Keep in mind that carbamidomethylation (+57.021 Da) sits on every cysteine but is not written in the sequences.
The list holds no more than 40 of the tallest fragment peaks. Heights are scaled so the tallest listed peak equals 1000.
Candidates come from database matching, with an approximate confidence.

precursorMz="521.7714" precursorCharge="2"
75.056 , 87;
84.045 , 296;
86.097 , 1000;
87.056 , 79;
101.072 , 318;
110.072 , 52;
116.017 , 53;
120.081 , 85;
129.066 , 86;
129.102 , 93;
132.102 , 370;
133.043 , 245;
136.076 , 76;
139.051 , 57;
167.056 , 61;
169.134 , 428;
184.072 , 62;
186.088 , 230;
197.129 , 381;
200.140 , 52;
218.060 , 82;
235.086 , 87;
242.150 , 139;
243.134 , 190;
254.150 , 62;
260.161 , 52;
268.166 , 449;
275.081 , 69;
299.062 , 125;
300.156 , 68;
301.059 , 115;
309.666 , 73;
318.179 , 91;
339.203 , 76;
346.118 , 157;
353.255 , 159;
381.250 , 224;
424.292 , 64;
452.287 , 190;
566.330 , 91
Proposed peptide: PVAIANCGQL
Confidence in the match: 99%
Mods: only the fixed ones
Theoretical neutral mass: 1041.5277 Da
Intensity explained: 79%
Bond coverage: 7 of 9
Fragment matches: immonium Q-17 = 84.045; immonium L/I = 86.097; immonium N = 87.056; immonium Q = 101.072; y1 = 132.102; immonium C(cam) = 133.043; a2 = 169.134; internal AN = 186.088; b2 = 197.129; internal CG = 218.060; y2-18 = 242.150; y2-17 = 243.134; y2 = 260.161; b3 = 268.166; internal NC = 275.081; y3-17 = 300.156; internal ANC = 346.118; a4 = 353.255; b4 = 381.250; a5 = 424.292; b5 = 452.287; b6 = 566.330

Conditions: Cleaved with trypsin. The instrument was Q Exactive.